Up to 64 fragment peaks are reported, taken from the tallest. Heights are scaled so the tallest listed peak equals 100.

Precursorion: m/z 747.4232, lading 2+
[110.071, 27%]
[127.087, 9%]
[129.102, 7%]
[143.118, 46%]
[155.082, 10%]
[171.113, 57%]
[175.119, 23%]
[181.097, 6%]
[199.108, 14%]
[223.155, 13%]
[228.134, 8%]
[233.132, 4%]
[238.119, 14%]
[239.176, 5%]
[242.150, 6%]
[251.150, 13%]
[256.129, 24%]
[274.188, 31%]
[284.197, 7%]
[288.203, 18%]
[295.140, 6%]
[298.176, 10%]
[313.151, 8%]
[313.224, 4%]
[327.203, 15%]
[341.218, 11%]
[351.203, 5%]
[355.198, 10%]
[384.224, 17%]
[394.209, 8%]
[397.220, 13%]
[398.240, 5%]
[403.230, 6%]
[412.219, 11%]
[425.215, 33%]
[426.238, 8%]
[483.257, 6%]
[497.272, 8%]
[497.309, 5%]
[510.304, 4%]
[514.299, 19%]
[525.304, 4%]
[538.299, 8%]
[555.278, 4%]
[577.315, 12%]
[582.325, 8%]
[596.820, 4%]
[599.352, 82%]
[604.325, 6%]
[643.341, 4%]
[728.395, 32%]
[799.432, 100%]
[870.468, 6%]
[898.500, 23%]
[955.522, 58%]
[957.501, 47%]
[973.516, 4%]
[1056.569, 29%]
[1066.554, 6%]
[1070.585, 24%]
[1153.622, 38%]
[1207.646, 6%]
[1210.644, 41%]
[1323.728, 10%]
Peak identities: y1 +R (175.119) | y2 +V (274.188) | y3 +E (403.230) | y5 +PV (599.352) | y6 +E (728.395) | y7 +A (799.432) | y8 +V (898.500) | y9 +G (955.522) | y10 +T (1056.569) | y11 +P (1153.622) | y11²⁺ (577.315) | y12 +G (1210.644) | y13 +L (1323.728) | b2 +AV (171.113) | b3 +L (284.197) | b4 +G (341.218) | y5-NH3 (582.325) | y12-H2O²⁺ (596.820) | a2 (143.118) | a4 (313.224) | internal GP-CO (127.087) | internal GP (155.082) | internal PT-H2O (181.097) | internal PT (199.108) | internal GVA (228.134) | internal GPT-H2O (238.119) | internal GPT (256.129) | internal GPTG (313.151) | internal PTGV (355.198) | internal PTGVA (426.238) | internal PTGVAE (555.278)
Ranked matches:
  AVLGPTGVAEPVEVR	99%
Calculated mass: 1492.8249 Da; Explained intensity: 67%; Bond coverage: 12 of 14; Taxon: Homo sapiens; Neutral mass: 1492.832 Da; Residues whose order the peaks leave open: A1-V2, P11-V12

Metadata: The origin of the sample is Homo sapiens. Sample conditions: clinical group: histologically normal; time: adult; material: rectum; extract: basic reversed-phase peptide fractionation; method: basic reversed-phase fractionation, LTQ Orbitrap Elite; fraction: 05. MS2 fragmentation method: HCD.